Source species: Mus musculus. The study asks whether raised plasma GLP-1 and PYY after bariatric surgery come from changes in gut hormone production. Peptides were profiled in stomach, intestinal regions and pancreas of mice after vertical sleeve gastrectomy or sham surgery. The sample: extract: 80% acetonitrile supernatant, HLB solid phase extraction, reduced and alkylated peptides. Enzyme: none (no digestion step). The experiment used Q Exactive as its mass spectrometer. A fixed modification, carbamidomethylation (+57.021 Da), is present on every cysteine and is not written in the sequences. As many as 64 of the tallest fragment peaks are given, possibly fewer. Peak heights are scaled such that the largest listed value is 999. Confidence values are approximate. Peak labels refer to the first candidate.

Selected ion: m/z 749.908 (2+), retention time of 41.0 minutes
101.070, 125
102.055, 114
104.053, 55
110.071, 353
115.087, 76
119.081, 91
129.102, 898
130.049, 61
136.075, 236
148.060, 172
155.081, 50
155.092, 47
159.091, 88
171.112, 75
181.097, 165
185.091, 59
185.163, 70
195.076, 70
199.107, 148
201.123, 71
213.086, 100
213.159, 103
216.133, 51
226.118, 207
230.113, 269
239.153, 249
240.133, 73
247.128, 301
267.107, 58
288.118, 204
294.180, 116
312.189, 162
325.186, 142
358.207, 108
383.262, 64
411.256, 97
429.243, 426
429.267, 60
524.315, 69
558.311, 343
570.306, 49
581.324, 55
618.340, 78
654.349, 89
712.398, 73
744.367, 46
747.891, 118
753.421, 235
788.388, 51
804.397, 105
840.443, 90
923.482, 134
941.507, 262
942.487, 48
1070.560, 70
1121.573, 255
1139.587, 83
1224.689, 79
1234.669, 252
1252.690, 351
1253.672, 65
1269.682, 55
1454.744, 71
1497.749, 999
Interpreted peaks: {"148.06": "y1", "247.13": "y2", "558.31": "y5", "1070.56": "y10", "1269.68": "y12", "230.11": "b2", "358.21": "b3", "429.24": "b4", "654.35": "b6", "753.42": "b7", "840.44": "b8", "941.51": "b9", "1139.59": "b11", "570.31": "b11^2+", "1252.69": "b12", "130.05": "y1-H2O", "213.09": "b2-NH3", "923.48": "b9-H2O", "1121.57": "b11-H2O", "1234.67": "b12-H2O", "618.34": "b12-NH3^2+", "1224.69": "a12", "294.18": "int. PTL-H2O", "312.19": "int. PTL", "325.19": "int. PQV", "411.26": "int. PTLV", "101.07": "immonium Q", "102.06": "immonium E"}
Peptide matches:
#1 TQKAPQVSTPTLVE | 0.99
Mods: none | Theoretical neutral mass: 1497.8039 Da | Explained intensity: 46%